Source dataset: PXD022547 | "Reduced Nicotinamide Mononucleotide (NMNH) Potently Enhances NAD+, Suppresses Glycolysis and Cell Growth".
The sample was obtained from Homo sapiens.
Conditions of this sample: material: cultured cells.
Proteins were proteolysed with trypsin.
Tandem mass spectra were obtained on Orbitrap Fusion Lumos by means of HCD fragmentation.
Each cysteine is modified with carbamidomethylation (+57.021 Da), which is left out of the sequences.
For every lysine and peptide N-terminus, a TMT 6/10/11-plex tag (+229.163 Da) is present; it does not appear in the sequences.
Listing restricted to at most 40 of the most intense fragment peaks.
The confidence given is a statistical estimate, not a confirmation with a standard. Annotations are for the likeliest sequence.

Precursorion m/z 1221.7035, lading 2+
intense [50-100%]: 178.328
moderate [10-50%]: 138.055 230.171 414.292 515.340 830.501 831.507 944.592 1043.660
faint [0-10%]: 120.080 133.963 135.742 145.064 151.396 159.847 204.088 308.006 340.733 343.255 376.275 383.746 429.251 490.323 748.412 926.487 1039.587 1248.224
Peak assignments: 120.080 [immonium F], 230.171 [whole tag], 343.255 [b1], 376.275 [y1], 490.323 [b2], 748.412 [b4], 926.487 [y5], 1039.587 [y6]
Top candidate: LFEELGKQIQQYMK (fairly confident, 90%)
Modified residues: only the fixed ones
Monoisotopic mass: 2441.3961 Da
Bond coverage: 6 of 13
From protein: Heat shock 70 kDa protein 4 (HSPA4, P34932)
Protein positions: 698-711
Organism: Homo sapiens
Order taken from the database: L5-Q8, Q10-M13